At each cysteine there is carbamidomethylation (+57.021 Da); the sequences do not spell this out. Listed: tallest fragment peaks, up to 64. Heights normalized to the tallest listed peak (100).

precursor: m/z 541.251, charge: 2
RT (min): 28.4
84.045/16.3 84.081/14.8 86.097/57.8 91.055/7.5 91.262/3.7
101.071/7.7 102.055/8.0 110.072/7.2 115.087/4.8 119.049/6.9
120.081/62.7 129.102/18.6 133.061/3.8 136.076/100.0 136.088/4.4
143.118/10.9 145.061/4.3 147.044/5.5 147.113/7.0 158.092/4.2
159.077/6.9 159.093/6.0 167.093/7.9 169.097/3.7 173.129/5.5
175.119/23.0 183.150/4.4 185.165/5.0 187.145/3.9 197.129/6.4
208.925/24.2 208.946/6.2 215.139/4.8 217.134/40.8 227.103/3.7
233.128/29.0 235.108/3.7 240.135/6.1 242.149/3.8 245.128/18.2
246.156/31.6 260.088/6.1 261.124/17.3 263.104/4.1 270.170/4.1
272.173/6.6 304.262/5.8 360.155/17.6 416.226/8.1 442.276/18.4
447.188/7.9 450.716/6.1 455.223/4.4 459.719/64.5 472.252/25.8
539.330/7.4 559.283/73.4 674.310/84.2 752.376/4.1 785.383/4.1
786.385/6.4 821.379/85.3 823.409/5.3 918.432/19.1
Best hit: YPFDSPEAR
Match confidence: 99%
Elemental formula: C49H68N12O16
Calculated monoisotopic mass: 1080.4876 Da
Explained intensity: 69%
Cleavages seen: 7 of 8
Protein: Ribonucleoside-diphosphate reductase (TGGT1_294640, A0A125YNJ0)
Stretches of unproven order: P6-E7
Peak labels:
136.076 → imm(Y)
821.379 → y7
674.310 → y6
559.283 → y5
459.719 → y8++
120.081 → imm(F)
217.134 → internal-PF-CO
246.156 → y2
233.128 → a2
472.252 → y4
175.119 → y1
918.432 → y8
245.128 → internal-PF
360.155 → internal-PFD
261.124 → b2
84.045 → imm(E-H2O)
102.055 → imm(E)
447.188 → internal-PFDS
450.716 → y8-H2O++
455.223 → y4-NH3
158.092 → y1-NH3
263.104 → internal-FD
235.108 → internal-FD-CO
227.103 → internal-PE

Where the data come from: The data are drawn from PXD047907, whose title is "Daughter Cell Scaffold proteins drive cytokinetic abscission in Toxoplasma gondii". The sample under study is from Toxoplasma gondii GT1. Sample details: material: tachyzoites. The proteins had been digested by trypsin. Acquisition instrument: Q Exactive.